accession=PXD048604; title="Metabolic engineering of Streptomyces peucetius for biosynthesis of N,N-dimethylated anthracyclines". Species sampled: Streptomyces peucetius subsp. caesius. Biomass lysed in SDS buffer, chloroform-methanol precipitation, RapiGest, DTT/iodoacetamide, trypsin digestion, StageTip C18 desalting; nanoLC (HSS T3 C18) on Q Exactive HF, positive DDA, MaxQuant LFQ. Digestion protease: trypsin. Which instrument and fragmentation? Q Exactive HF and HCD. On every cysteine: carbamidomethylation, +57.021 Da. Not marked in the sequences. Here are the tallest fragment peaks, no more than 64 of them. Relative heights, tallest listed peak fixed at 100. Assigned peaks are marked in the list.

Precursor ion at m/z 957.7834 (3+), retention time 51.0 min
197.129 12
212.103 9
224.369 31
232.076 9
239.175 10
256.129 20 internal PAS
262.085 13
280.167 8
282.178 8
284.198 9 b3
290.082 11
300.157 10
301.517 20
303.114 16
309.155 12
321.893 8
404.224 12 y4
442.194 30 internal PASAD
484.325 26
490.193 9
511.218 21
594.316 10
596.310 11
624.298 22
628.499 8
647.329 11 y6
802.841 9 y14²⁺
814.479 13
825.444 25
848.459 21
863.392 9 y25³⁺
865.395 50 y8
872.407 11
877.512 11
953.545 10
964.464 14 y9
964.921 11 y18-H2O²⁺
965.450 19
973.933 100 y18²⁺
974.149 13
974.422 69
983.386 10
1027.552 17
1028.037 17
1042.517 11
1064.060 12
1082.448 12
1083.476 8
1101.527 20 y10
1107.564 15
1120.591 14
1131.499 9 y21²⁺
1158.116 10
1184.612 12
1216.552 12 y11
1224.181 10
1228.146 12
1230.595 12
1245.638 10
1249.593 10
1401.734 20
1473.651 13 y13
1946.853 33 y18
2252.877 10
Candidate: LAVPASADSIPSSAMQEDHVSMGWSAAR
Conf.: strong
Runners-up: none
Chemical formula: C121H191N35O42S2
Calculated mass: 2870.3327 Da
Mass error: -1.5 ppm
Intensity explained: 34%
Protein: Histidine ammonia-lyase (hutH, A0ABY6IHZ8)
Organism: Streptomyces peucetius
Observed mass: 2870.328 Da
Residues whose order the peaks leave open: L1-V3, P4-A7, D8-I10, P11-A14, Q16-E17, S21-M22, G23-W24, S25-R28